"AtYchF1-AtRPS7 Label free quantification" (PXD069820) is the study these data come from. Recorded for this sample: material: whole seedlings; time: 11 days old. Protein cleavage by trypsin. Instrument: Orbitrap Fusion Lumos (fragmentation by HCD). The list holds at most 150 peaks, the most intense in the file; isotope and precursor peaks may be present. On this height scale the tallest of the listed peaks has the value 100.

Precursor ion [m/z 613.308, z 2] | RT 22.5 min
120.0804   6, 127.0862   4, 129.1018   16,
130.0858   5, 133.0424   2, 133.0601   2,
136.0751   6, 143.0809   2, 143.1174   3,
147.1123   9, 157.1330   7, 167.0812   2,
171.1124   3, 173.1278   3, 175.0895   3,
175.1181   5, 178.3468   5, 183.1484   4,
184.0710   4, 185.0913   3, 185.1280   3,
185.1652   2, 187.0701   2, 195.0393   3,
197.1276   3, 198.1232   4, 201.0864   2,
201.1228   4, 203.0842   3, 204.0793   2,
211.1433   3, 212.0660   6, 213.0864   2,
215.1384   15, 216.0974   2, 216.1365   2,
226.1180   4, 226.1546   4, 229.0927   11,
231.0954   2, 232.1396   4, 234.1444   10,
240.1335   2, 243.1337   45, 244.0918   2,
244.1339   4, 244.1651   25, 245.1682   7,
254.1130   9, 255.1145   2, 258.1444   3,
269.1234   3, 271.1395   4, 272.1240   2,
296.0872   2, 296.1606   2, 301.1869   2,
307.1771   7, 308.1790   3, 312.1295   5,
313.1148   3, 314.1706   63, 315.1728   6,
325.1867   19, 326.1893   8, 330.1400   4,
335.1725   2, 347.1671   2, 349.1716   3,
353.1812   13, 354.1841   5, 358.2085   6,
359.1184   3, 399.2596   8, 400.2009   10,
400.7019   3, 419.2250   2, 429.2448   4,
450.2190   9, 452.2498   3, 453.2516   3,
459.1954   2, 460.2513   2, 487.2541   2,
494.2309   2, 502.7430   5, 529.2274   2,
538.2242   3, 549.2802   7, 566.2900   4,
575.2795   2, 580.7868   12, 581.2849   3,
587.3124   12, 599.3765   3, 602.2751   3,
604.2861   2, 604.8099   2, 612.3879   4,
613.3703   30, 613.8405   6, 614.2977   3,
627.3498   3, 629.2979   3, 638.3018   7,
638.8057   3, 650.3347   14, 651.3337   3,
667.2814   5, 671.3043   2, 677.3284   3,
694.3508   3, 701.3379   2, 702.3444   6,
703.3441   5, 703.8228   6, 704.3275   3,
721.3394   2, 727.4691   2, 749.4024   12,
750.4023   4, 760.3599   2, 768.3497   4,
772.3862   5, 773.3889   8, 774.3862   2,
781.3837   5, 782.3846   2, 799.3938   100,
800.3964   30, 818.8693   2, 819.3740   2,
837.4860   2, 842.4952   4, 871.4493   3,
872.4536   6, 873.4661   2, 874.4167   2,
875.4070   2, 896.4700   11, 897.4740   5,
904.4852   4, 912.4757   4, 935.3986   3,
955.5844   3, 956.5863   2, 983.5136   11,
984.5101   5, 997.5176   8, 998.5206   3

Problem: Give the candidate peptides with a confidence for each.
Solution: NNTFVTVTDSK
How sure: 99%

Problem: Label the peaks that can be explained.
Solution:
- 147.11: y1
- 234.14: y2
- 349.17: y3
- 450.22: y4
- 650.33: y6
- 749.40: y7
- 896.47: y8
- 997.52: y9
- 229.09: b2
- 330.14: b3
- 677.33: b6
- 129.10: y1-H2O
- 130.09: y1-NH3
- 216.14: y2-H2O
- 212.07: b2-NH3
- 312.13: b3-H2O
- 313.11: b3-NH3
- 459.20: b4-H2O
- 120.08: immonium F
- 651.33: y6 isotope
- 750.40: y7 isotope
- 897.47: y8 isotope
- 998.52: y9 isotope
Probable co-eluting peptide: IEAIPDGTAGGPK (2+, m/z 613.33): b2 243.13, y2 244.17, y3 301.19, b3 314.17, y4 358.21, y5 429.24, y7 587.31, y8 702.34, y9 799.39, y10 912.48, y11 983.51